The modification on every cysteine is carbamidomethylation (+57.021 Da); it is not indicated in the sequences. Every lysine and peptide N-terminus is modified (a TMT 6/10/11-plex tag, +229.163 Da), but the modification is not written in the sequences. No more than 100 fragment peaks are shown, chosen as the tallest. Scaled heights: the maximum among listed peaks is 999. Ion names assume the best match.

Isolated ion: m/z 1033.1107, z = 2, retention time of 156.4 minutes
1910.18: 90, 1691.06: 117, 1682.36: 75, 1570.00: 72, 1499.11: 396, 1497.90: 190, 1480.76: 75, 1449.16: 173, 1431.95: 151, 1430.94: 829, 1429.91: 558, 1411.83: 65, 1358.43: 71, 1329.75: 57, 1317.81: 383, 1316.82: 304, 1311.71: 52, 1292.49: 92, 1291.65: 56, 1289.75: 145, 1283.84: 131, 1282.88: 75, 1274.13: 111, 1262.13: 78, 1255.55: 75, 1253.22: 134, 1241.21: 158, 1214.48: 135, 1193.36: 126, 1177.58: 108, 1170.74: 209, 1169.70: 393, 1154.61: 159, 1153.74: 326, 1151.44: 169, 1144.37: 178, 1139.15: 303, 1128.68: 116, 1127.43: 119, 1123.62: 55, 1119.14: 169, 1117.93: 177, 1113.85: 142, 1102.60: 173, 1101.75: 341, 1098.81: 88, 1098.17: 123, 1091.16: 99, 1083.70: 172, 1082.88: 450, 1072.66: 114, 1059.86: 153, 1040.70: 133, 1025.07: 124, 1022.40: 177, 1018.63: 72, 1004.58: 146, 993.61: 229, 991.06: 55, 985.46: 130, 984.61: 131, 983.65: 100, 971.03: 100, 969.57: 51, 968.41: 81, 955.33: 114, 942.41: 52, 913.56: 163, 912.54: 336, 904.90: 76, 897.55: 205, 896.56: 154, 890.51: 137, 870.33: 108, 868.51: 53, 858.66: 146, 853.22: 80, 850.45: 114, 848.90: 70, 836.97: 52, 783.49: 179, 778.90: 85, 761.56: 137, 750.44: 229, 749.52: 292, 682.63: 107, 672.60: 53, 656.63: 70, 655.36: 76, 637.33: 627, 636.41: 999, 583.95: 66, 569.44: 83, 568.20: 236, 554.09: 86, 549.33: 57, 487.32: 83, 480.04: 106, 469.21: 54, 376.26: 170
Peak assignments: y1 +K (376.26), y3 +PY (636.41), y4 +L (749.52), y5 +Y (912.54), y7 +GL (1082.88), y8 +S (1169.70), y9 +I (1282.88), y11 +SQ (1497.90), b5 (655.36), b6 +Q (783.49), b7 +I (896.56), b8 +S (983.65), b9 +G (1040.70), b10 +L (1153.74), b11 +Y (1316.82), b12 +L (1429.91), b12-H2O (1411.83), a7 (868.51), y5 isotope (913.56), y7 isotope (1083.70), b10 isotope (1154.61), y8 isotope (1170.74)
Sequence: GPLASQISGLYLPYK [0.99]
Modifications: only the fixed ones; Precursor error: +2.1 ppm; Matched intensity: 34%; Bonds covered: 10 of 14; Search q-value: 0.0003; Protein match: 5'-nucleotidase (NT5E, P21589); Organism: Homo sapiens; Observed mass: 2064.207 Da; Residues whose order the peaks leave open: G1-A4, P13-Y14

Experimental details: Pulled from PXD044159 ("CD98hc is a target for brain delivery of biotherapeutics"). The material is from Homo sapiens. Protease: trypsin. MS2 spectra: CID, acquired on Orbitrap Fusion. Fragments were measured at unit resolution, so match them within 0.5 m/z.